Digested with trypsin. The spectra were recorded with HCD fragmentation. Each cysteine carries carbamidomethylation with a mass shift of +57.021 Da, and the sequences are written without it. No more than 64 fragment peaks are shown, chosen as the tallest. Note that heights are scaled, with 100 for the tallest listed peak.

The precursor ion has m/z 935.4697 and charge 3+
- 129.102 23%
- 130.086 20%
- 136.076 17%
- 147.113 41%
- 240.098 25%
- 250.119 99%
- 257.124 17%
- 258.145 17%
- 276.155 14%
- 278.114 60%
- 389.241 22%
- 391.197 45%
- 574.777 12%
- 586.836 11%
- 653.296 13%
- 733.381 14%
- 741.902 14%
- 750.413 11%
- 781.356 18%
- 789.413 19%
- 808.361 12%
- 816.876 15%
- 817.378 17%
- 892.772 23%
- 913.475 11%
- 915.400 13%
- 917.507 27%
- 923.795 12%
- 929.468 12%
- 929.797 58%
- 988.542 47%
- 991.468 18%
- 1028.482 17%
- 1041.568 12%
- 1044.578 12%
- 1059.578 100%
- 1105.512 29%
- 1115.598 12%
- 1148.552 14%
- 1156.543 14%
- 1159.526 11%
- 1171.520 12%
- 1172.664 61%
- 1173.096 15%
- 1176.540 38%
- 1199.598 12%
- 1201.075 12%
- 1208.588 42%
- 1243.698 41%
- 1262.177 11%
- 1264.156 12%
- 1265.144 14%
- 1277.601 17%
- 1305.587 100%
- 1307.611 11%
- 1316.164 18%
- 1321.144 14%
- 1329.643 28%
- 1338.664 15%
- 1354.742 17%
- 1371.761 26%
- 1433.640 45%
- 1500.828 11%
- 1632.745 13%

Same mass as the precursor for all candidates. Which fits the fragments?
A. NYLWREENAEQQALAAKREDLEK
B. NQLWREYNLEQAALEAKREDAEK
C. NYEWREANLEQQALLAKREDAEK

NYLWREENAEQQALAAKREDLEK, candidate A. Match counts for b and y ions: 27 for A, 4 for B and 19 for C.

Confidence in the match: very strong, 99%
Fragment assignments: y(1)-H2O = 129.10, y(1)-NH3 = 130.09, imm. Y = 136.08, y(1) = 147.11, a(2) = 250.12, internal-QQ = 257.12, y(2)-H2O = 258.15, y(2) = 276.16, b(2) = 278.11, y(3) = 389.24, b(3) = 391.20, y(10) 2+ = 586.84, b(10) 2+ = 653.30, b(5) = 733.38, y(13)-NH3 2+ = 741.90, y(13) 2+ = 750.41, b(12) 2+ = 781.36, y(6) = 789.41, b(13)-NH3 2+ = 808.36, b(13) 2+ = 816.88, b(13) 2+ 13C = 817.38, y(7) = 917.51, precursor-H2O 3+ = 929.47, precursor-NH3 3+ = 929.80, y(8) = 988.54, b(7) = 991.47, y(9)-H2O = 1041.57, y(9) = 1059.58, b(8) = 1105.51, a(9) = 1148.55, b(9)-NH3 = 1159.53, y(10) = 1172.66, b(9) = 1176.54, b(20) 2+ = 1208.59, y(11) = 1243.70, y(21) 2+ = 1264.16, a(10) = 1277.60, b(10) = 1305.59, b(22)-NH3 2+ = 1321.14, b(22) 2+ = 1329.64, y(12)-NH3 = 1354.74, y(12) = 1371.76, b(11) = 1433.64, b(13) = 1632.75